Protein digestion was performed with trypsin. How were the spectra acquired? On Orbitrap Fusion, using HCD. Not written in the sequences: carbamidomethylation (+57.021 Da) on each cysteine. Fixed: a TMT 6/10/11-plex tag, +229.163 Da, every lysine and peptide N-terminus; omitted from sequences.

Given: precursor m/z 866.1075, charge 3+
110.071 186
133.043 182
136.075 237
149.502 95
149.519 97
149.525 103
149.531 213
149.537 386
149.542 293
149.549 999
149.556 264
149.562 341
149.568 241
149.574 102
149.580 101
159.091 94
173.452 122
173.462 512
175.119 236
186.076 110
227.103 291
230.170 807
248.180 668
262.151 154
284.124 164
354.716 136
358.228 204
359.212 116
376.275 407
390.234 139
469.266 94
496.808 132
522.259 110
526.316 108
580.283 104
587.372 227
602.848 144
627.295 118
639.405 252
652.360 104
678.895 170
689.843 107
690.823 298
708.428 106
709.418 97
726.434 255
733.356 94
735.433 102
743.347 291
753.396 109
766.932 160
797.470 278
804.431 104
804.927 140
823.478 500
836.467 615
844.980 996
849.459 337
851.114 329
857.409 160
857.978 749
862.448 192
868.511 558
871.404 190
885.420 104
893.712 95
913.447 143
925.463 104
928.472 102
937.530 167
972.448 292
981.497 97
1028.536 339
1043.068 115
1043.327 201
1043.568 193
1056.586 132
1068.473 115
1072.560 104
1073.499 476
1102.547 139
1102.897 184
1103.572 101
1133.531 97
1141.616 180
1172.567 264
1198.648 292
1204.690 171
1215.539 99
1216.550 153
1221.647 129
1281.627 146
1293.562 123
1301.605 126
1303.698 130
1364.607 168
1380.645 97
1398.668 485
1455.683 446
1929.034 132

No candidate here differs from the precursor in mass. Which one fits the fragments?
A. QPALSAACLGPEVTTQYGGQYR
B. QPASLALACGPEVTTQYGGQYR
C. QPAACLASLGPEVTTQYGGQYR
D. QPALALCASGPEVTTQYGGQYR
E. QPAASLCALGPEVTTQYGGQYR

Choice A, QPALSAACLGPEVTTQYGGQYR.

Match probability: 0.99
Fragment assignments:
immonium C(cam): 133.043
immonium Y: 136.075
y1: 175.119
cleaved tag: 230.170
internal GPE: 284.124
b1: 358.228
b3: 526.316
y5: 580.283
b4: 639.405
y12-H2O^2: 690.823
b5-H2O: 708.428
b5: 726.434
y6: 743.347
b6: 797.470
b7: 868.511
y7: 871.404
y8: 972.448
b8: 1028.536
y9: 1073.499
b9: 1141.616
y10: 1172.567
b10: 1198.648
y11: 1301.605
y12-H2O: 1380.645
y12: 1398.668
y13: 1455.683